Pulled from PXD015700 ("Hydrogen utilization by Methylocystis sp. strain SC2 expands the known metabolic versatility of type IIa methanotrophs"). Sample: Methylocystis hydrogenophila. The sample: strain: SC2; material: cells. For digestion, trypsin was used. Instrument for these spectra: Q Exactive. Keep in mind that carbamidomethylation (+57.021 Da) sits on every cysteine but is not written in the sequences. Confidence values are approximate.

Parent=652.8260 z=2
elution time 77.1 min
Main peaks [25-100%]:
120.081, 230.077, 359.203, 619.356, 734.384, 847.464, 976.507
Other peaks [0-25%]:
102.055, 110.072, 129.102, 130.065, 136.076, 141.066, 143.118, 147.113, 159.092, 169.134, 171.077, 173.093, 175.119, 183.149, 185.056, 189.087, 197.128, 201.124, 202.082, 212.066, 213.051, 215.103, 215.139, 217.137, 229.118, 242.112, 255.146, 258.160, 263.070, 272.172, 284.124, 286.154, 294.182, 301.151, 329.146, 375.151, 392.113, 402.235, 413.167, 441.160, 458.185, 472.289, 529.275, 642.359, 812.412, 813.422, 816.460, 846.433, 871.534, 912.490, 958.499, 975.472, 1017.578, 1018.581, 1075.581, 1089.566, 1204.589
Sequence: DNVELDFISPR [almost certain, 99%]
Formula: C57H89N15O20; Error: -2.6 ppm; Explained intensity: 62%; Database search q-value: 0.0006; Measured neutral mass: 1303.637 Da; Order not fixed by the main ion series: D1-N2
Identified fragments: imm(E) 102.055 | imm(F) 120.081 | y1 175.119 | internal-IS 201.124 | a2 202.082 | b2-H2O 212.066 | b2-NH3 213.051 | internal-VE 229.118 | b2 230.077 | y2-NH3 255.146 | y2 272.172 | a3 301.151 | b3 329.146 | y3 359.203 | b4-NH3 441.160 | b4 458.185 | y4 472.289 | y5 619.356 | y6 734.384 | y7 847.464 | y8-H2O 958.499 | y8 976.507 | y9 1075.581